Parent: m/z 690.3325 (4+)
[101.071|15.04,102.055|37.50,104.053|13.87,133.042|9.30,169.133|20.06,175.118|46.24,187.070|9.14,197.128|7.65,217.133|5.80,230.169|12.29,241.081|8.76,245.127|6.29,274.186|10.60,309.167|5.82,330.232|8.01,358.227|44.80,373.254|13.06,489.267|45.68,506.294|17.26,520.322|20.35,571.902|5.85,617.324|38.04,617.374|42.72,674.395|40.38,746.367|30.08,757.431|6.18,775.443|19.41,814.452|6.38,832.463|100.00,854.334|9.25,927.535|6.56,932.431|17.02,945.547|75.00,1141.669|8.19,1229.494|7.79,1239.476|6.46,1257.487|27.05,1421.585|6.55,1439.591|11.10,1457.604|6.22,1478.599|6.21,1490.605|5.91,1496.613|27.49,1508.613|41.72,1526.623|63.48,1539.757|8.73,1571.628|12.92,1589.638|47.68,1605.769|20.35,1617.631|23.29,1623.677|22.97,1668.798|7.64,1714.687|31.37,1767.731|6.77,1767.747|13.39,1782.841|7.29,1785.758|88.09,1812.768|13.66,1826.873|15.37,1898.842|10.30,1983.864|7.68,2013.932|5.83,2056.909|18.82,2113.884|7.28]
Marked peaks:
| m/z | ion |
|---|---|
| 175.118 | y1 |
| 274.186 | y2 |
| 373.254 | y3 |
| 520.322 | y4 |
| 617.374 | y5 |
| 674.395 | y6 |
| 775.443 | y7 |
| 832.463 | y8 |
| 945.547 | y9 |
| 1141.669 | y11 |
| 1668.798 | y15 |
| 1826.873 | y17 |
| 358.227 | b1 |
| 489.267 | b2 |
| 617.324 | b3 |
| 746.367 | b4 |
| 932.431 | b6 |
| 1257.487 | b9 |
| 1457.604 | b11 |
| 1617.631 | b12 |
| 1714.687 | b13 |
| 1983.864 | b16 |
| 757.431 | y7-H2O |
| 814.452 | y8-H2O |
| 927.535 | y9-H2O |
| 1239.476 | b9-H2O |
| 1439.591 | b11-H2O |
| 330.232 | a1 |
| 1229.494 | a9 |
| 1589.638 | a12 |
| 169.133 | internal PV-CO |
| 187.070 | internal EG |
| 197.128 | internal PV |
| 217.133 | internal PF-CO |
| 245.127 | internal PF |
| 101.071 | imm(Q) |
| 102.055 | imm(E) |
| 104.053 | imm(M) |
| 133.042 | imm(C(cam)) |
| 230.169 | intact tag |
Best match: [+229.1629]-QMQEGESAELSC[+57.0215]PVLGTGPFVVR with a potassium ion in place of a proton (+37.956 Da); the site is not settled
P(correct): 90%
Protein: Perlecan-like protein (NEMVEDRAFT_v1g213715, A7SKK7); Protein positions: 14-36

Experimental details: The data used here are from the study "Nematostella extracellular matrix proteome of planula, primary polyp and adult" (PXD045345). Organism: Nematostella vectensis. Conditions of this sample: material: decellularized mesoglea (extracellular matrix). Digestion: trypsin. Acquisition instrument: Q Exactive.